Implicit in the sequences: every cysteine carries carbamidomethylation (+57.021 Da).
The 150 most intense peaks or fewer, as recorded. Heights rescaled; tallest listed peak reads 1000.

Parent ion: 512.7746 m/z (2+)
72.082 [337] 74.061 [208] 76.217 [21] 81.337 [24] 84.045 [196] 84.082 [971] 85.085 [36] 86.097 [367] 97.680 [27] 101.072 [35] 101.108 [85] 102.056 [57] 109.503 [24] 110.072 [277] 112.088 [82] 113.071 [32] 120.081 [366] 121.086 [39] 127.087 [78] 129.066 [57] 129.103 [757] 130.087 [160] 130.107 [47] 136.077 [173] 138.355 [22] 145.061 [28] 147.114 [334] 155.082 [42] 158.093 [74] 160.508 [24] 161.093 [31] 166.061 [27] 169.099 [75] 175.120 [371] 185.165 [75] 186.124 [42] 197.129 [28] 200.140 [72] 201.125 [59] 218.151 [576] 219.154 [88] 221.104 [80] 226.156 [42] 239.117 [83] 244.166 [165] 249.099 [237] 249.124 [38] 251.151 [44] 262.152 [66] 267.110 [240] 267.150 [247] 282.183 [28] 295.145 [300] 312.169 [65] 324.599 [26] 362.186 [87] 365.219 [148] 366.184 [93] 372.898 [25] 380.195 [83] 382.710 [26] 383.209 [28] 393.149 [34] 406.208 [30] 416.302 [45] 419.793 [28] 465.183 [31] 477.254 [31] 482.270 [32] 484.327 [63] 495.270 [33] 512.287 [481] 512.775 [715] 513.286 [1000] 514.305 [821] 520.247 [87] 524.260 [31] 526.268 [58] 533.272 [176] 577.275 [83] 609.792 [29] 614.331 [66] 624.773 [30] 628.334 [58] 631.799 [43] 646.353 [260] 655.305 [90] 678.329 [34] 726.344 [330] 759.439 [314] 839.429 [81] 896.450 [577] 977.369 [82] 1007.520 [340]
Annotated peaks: y1 = 175.120 | y2 = 262.152 | y4 = 526.268 | y5 = 655.305 | y6 = 726.344 | y7 = 839.429 | y8 = 896.450 | b2 = 186.124 | y1-NH3 = 158.093 | b2-NH3 = 169.099 | b3-NH3 = 282.183 | a1 = 101.108 | prec^2 = 512.775 | immonium T = 74.061 | immonium E-H2O = 84.045 | immonium K-NH3 = 84.082 | immonium L/I = 86.097 | immonium E = 102.056 | immonium R-NH3 = 112.088 | immonium Y = 136.077 | immonium K-NH3 isotope = 85.085
Putative peptide: KGLAEYTSR - 99%
Formula: C44H73N13O15
Matched intensity: 32%
Bonds covered: 7 of 8
Protein: Ribosomal RNA large subunit methyltransferase K/L (rlmKL, A0A7H8UIZ8)
Location: 249-257
Species: Enterobacter cloacae
Measured neutral mass: 1023.535 Da

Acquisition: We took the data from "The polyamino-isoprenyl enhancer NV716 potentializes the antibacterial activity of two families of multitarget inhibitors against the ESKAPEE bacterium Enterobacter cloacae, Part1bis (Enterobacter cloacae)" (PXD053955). Sample: Enterobacter cloacae. The sample: strain: ATCC 23355; material: cell lysate; extract: streptavidin enrichment of click-labelled proteins. Peptides were generated by digestion with trypsin. The instrument was Q Exactive Plus. Peaks come from MaxQuant's processed lists, in which most multiply charged fragments are given as 1+.